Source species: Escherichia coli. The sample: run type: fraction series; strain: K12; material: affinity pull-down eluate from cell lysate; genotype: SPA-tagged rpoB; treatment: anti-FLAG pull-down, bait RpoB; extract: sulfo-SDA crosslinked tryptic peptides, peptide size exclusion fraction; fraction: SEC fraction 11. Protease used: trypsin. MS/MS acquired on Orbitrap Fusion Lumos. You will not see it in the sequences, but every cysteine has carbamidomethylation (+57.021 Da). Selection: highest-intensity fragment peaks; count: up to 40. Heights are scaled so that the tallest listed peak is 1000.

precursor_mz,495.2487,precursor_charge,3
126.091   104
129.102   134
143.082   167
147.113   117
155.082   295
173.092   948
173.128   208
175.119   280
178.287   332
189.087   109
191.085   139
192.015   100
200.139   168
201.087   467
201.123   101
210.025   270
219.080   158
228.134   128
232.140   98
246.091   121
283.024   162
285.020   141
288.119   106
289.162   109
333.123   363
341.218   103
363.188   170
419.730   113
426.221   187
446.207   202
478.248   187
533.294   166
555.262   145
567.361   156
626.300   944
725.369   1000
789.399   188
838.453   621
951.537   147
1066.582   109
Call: AESMNLLVAEHNR
Probability: 0.99
Other possibilities: n/a
Modified residues: none
Cleavages seen: 11 of 12
Measured neutral mass: 1482.724 Da
Peak assignments:
mz,ion
173.092,a2
175.119,y1
191.085,internal SM-CO
200.139,internal NL-CO
201.087,b2
219.080,internal SM
228.134,internal NL
246.091,internal MN
288.119,b3
289.162,y2
333.123,internal SMN
341.218,internal NLL
363.188,y6 2+
419.730,y7 2+
426.221,y3
446.207,internal SMNL
533.294,y9 2+
555.262,y4
626.300,y5
725.369,y6
838.453,y7
951.537,y8